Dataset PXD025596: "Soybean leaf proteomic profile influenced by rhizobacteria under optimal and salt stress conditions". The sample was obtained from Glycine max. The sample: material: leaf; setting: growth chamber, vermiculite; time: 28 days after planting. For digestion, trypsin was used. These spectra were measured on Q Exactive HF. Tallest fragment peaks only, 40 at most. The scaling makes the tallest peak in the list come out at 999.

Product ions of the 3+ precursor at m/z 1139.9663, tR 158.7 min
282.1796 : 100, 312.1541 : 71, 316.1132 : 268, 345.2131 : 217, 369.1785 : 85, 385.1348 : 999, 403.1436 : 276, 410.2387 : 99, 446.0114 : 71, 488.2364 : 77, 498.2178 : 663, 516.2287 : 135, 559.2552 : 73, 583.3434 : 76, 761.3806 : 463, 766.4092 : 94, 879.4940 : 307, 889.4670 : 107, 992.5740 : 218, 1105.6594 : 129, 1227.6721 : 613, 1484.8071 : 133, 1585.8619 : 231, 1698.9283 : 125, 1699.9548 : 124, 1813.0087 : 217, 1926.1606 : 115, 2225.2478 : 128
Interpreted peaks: 385.1348 b4-H2O, 498.2178 b5-H2O, 1227.6721 y11, 761.3806 y7, 403.1436 b4, 316.1132 b3, 1585.8619 y15, 345.2131 y3, 516.2287 b5, 1484.8071 y14, 1698.9283 y16, 889.4670 y8, 282.1796 internal-PAI, 410.2387 internal-PAIQ, 488.2364 a5
Peptide call: DAESIVPAIQGIDALIILTSAVPQIKPGFDPTK, 0.90
Mods: none
Monoisotopic mass: 3416.8807 Da
Cleavages seen: 10 of 32
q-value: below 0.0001
Protein: NAD(P)-binding domain-containing protein (LOC100794855, C6THR8)
Position in protein: 137-169
Protein's organism: Glycine max
Observed mass: 3416.877 Da
Residues the ladder does not order: D1-E3, V6-I17, S20-V22, P23-I25, P27-D30, P31-K33